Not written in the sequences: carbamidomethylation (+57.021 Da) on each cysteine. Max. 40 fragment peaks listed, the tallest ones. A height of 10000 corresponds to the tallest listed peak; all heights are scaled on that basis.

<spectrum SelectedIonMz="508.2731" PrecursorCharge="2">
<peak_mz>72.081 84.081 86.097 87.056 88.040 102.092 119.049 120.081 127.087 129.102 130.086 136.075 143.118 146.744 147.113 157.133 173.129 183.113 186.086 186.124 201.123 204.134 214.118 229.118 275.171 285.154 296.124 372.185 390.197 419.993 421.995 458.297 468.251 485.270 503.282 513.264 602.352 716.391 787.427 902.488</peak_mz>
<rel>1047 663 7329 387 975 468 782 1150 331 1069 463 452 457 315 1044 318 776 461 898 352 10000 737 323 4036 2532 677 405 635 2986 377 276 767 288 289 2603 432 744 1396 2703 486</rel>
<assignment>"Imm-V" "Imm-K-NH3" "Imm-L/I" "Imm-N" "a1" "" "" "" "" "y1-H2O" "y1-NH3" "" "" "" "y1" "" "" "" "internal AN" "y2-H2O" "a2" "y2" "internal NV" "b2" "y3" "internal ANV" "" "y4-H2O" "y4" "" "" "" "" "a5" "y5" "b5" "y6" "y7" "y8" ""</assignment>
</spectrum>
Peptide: DLANVLN(deam)AGK
Assignment confidence: 0.99
Modifications: deamidation on N7
Matched intensity: 85%
Cleavages seen: 8 of 9
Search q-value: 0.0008
Neutral mass: 1014.532 Da

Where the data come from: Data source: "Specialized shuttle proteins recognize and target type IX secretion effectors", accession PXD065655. The sample was prepared from Flavobacterium johnsoniae. The protein sample was treated with trypsin for digestion. The mass spectrometer used for acquisition was Q Exactive Plus. Fragments with a clear isotope pattern were recalculated as singly charged ions.